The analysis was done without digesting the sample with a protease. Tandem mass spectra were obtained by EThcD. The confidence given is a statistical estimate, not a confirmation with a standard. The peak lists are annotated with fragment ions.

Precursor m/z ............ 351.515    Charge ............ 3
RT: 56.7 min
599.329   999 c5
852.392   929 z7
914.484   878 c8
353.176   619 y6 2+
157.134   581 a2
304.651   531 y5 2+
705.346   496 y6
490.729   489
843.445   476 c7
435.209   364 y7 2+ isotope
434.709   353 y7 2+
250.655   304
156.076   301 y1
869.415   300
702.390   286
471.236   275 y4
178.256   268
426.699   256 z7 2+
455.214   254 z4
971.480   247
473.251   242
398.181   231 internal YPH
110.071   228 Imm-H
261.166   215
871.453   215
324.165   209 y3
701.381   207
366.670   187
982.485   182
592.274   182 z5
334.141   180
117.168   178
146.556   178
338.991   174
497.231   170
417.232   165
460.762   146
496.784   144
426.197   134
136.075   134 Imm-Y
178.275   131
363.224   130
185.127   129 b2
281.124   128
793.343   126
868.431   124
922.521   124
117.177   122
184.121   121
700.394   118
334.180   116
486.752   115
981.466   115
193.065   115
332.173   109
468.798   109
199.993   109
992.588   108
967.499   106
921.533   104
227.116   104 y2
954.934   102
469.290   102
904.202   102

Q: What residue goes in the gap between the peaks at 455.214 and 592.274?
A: The match is histidine (H): gap 137.060, residue mass 137.059.

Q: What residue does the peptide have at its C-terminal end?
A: Residue: histidine (H).

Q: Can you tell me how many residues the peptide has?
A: Residues: 9.

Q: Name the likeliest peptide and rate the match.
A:
1. ALYPHFPAH 99%

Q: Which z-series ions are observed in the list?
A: z4, z5 and z7.

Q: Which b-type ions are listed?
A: b2.

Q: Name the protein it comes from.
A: Anaphase-promoting complex subunit 1 (ANAPC1, Q9H1A4), residues 1587 to 1595.